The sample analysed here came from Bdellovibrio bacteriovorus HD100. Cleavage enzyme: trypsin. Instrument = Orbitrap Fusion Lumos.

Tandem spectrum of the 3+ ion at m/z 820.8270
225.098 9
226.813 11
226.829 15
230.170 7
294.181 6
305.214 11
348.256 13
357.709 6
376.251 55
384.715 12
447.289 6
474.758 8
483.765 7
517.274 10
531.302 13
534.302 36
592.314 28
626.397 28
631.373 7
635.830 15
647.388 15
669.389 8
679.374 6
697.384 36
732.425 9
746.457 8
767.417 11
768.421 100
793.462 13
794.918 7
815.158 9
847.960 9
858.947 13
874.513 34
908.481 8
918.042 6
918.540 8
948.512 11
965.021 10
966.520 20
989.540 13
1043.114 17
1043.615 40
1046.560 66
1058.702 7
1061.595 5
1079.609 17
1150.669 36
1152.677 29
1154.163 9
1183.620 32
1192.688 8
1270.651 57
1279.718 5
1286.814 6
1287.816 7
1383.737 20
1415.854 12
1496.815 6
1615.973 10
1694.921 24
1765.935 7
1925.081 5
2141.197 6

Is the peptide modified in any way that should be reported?
Yes, the peptide has a TMTpro tag on the N-terminus and a TMTpro tag on K12.

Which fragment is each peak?
y5 at 626.40 | y6 +K(tmtpro) at 1058.70 | y8 +EV at 1286.81 | y9 +E at 1415.85 | y11 +SL at 1615.97 | y16++ at 1043.11 | b1 +(tmtpro)-A at 376.25 | b4 +PAS at 631.37 | b5 +T at 732.43 | b12++ at 918.04 | a1 at 348.26 | p-NH3+++ at 815.16 | intact tag at 305.21 | b12++ 13C at 918.54 | y16++ 13C at 1043.62 | y8 13C at 1287.82

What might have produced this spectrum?
(tmtpro)-APASTLSLEEVK(tmtpro)PQIIR
Estimated confidence: 0.98
Probably mixed in: (tmtpro)-AASYAPTLISHGDQVLPYVR, 3+, precursor 821.45. Ions: b2 at 447.29 | y4 at 534.30 | y5 at 647.39 | b4 at 697.38 | y6 at 746.46 | b5 at 768.42 | y7 at 874.51 | b7 at 966.52 | y8 at 989.54 | y9 at 1046.56 | b8 at 1079.61 | y10 at 1183.62 | b9 at 1192.69 | y11 at 1270.65 | b10 at 1279.72 | y12 at 1383.74 | y13 at 1496.82 | y15 at 1694.92